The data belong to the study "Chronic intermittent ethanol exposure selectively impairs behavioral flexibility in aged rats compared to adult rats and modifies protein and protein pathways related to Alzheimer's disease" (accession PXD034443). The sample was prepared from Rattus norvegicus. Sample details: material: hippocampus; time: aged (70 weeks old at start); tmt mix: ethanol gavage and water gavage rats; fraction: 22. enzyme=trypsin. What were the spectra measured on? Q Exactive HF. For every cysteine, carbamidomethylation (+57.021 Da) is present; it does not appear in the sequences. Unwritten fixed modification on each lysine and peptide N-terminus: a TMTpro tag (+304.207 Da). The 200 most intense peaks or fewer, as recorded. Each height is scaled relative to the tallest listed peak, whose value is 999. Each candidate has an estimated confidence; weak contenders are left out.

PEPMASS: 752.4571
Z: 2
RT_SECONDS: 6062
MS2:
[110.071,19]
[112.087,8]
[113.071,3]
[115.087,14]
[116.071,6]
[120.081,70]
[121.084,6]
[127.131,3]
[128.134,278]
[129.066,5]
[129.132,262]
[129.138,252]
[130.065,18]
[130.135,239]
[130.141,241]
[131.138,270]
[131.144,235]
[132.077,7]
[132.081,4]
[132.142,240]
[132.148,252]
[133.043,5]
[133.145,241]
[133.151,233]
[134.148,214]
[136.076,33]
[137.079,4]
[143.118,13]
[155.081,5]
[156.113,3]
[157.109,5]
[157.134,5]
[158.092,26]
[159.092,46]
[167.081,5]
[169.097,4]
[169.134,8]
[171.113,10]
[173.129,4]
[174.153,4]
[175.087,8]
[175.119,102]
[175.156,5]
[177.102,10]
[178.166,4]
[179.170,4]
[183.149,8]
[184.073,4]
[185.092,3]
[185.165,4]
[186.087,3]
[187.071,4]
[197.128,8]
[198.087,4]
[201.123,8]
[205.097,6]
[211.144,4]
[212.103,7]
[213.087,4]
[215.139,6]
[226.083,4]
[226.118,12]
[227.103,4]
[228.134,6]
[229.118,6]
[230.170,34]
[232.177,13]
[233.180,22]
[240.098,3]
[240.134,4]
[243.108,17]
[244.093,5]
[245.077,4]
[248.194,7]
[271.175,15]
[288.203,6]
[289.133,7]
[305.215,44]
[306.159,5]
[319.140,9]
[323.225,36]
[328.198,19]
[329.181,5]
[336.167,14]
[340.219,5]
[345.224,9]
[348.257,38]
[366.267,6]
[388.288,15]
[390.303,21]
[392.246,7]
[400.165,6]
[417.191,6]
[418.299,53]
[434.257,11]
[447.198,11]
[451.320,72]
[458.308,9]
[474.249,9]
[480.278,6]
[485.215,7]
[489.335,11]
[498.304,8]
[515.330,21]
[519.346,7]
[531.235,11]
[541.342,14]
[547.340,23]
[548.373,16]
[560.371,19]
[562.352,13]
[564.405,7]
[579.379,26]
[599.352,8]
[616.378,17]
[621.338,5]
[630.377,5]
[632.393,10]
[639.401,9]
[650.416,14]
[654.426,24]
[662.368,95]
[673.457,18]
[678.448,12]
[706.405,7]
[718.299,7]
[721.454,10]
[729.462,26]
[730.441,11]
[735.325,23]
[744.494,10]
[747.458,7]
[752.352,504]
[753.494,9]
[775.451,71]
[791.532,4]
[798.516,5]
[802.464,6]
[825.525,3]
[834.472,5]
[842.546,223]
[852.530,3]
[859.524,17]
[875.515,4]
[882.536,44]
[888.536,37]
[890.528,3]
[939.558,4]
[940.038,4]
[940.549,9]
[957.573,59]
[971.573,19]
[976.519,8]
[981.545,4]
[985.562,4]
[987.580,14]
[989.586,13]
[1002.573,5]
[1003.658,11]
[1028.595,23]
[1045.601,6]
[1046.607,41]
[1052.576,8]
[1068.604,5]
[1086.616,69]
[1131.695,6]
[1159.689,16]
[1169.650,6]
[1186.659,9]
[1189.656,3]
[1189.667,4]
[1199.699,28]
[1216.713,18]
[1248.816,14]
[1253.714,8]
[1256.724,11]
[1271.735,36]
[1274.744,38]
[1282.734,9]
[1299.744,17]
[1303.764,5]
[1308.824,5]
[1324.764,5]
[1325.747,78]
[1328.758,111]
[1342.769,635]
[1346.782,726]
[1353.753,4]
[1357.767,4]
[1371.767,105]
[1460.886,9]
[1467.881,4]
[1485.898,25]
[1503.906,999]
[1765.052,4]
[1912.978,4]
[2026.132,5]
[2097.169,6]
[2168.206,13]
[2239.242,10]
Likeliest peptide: LEDILTGLGLR
Confidence: 99%
Could also be: n/a
Modified residues: only the fixed ones
Elemental formula: C61[13C]7H119N15[15N]2O20
Calculated monoisotopic mass: 1502.8993 Da
Bonds covered: 10 of 10
Protein: Haloacid dehalogenase-like hydrolase domain-containing protein 3 (Hdhd3, A6J7V3)
Species: Rattus norvegicus
Fragment annotation: 175.119 [y1]; 288.203 [y2]; 345.224 [y3]; 458.308 [y4]; 515.330 [y5]; 616.378 [y6]; 729.462 [y7]; 842.546 [y8]; 957.573 [y9]; 1086.616 [y10]; 418.299 [b1]; 547.340 [b2]; 662.368 [b3]; 775.451 [b4]; 888.536 [b5]; 989.586 [b6]; 1046.607 [b7]; 1159.689 [b8]; 1216.713 [b9]; 157.109 [y1-H2O]; 158.092 [y1-NH3]; 271.175 [y2-NH3]; 328.198 [y3-NH3]; 498.304 [y5-NH3]; 599.352 [y6-NH3]; 825.525 [y8-NH3]; 939.558 [y9-H2O]; 940.549 [y9-NH3]; 1068.604 [y10-H2O]; 971.573 [b6-H2O]; 1028.595 [b7-H2O]; 390.303 [a1]; 519.346 [a2]; 747.458 [a4]; 1131.695 [a8]; 1503.906 [parent]; 228.134 [int GLG]; 329.181 [int TGLG]; 112.087 [Imm-R-NH3]; 305.215 [intact tag]; 127.131 [reporter]; 128.134 [reporter]; 129.132 [reporter]; 129.138 [reporter]; 130.135 [reporter]; 130.141 [reporter]; 131.138 [reporter]; 131.144 [reporter]; 132.142 [reporter]; 132.148 [reporter]; 133.145 [reporter]; 133.151 [reporter]; 134.148 [reporter]